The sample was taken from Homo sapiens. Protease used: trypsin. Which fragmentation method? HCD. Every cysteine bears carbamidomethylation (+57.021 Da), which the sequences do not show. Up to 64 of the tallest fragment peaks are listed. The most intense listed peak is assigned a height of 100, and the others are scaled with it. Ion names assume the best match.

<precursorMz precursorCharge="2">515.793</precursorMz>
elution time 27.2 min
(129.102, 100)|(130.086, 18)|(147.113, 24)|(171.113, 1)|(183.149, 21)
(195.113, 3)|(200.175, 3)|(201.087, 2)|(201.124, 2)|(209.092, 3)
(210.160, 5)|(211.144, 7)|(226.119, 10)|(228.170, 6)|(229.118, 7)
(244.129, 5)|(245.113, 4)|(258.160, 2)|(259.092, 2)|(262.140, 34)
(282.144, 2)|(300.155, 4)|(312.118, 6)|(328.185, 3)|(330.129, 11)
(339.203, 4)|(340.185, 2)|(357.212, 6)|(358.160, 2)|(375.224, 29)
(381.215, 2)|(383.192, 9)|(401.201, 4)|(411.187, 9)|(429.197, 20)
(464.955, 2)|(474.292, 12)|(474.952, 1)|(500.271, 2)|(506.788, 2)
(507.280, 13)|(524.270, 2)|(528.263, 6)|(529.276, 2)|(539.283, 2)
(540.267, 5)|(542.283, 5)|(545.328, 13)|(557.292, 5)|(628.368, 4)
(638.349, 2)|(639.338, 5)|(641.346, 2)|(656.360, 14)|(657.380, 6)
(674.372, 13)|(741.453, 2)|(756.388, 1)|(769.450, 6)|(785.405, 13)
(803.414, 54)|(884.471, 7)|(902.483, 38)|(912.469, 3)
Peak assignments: {"y1-H2O": 129.102, "y1-NH3": 130.086, "y1": 147.113, "internal-AV": 171.113, "a2": 200.175, "internal-EA": 201.087, "internal-VQ(deam)-CO": 201.124, "b2-H2O": 210.160, "b2-NH3": 211.144, "b2": 228.170, "internal-VQ(deam)": 229.118, "y2-H2O": 244.129, "y2-NH3": 245.113, "internal-Q(deam)E": 259.092, "y2": 262.140, "internal-EAV-H2O": 282.144, "internal-EAV": 300.155, "internal-Q(deam)EA-H2O": 312.118, "internal-VLD": 328.185, "internal-Q(deam)EA": 330.129, "b3-H2O": 339.203, "b3-NH3": 340.185, "b3": 357.212, "internal-VQ(deam)E": 358.160, "y3": 375.224, "internal-VQ(deam)EA": 429.197, "y4": 474.292, "precursor-H2O++": 506.788, "precursor-NH3++": 507.280, "b5-H2O": 539.283, "b5-NH3": 540.267, "y5": 545.328, "b5": 557.292, "a6": 628.368, "b6-H2O": 638.349, "b6-NH3": 639.338, "b6": 656.360, "y6": 674.372, "a7": 741.453, "b7": 769.450, "y7-H2O": 785.405, "y7": 803.414, "b8": 884.471, "y8": 902.483}
Candidate: KVQ(deam)EAVLDK (0.99)
Modified residues: deamidation on Q3 | Molecular formula: C45H79N11O16 | Theoretical neutral mass: 1029.5706 Da | Backbone bonds with an ion: 8 of 8 | Protein match: Golgi phosphoprotein 3 (GOLPH3, Q9H4A6) | Protein positions: 216-224 | Taxon: Homo sapiens | Order not fixed by the main ion series: none